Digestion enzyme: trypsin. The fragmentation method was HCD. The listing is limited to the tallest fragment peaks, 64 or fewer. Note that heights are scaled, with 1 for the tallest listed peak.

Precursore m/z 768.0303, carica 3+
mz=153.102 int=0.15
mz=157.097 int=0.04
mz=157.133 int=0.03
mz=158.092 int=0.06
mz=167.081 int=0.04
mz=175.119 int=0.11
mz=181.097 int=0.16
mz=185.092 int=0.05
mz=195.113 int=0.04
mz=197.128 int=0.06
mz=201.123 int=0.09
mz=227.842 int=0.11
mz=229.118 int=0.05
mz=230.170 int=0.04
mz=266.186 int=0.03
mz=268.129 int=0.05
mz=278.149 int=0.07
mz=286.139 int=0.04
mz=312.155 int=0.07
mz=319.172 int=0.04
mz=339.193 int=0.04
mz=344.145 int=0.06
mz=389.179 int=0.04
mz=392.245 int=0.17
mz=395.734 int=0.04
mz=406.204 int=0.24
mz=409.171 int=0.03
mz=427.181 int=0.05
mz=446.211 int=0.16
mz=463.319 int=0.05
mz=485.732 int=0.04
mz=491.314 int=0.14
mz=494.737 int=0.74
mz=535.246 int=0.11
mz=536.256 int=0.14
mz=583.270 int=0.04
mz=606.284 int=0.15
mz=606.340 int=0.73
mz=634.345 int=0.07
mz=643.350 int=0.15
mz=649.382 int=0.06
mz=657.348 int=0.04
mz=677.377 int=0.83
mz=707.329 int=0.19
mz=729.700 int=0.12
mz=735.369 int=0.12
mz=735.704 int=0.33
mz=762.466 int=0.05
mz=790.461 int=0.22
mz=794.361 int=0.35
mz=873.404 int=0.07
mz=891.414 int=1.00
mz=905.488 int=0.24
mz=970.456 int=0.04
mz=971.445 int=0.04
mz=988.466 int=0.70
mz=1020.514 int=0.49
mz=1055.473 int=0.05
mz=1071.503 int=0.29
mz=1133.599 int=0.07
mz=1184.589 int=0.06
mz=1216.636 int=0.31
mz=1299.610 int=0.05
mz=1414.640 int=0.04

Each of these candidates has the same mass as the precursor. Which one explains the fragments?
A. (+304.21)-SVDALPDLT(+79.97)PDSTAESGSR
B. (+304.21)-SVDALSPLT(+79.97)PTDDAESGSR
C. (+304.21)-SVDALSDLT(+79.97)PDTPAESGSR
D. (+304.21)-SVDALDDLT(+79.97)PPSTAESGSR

Option D.

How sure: 0.99
Peak annotations: y9 891.414; b4 677.377; y10^2+ 494.737; b3 606.340; y10 988.466; b7 1020.514; y8 794.361; b9-H3PO4 1216.636; y11-H3PO4 1071.503; y4 406.204; b6 905.488; b5 790.461; y7 707.329; b1 392.245; y9^2+ 446.211; y6 606.284; b2 491.314; y11-H3PO4^2+ 536.256; prec-H3PO4^3+ 735.369; y5 535.246; y1 175.119; int LD-CO 201.123; y9-H2O 873.404; b8 1133.599; int LDD 344.145; y1-NH3 158.092; y12-H3PO4 1184.589; a4 649.382; int LD 229.118; y5^2+ 268.129; int PS 185.092; a2 463.319; a5 762.466; y13-H3PO4 1299.610; int PP 195.113; y10-H2O 970.456; y3 319.172; int PS-CO 157.097; y4-NH3 389.179; y10-NH3 971.445; int VDA 286.139; int PPSTAE 583.270; int PS-H2O 167.081; y14-H3PO4 1414.640; y10-H2O^2+ 485.732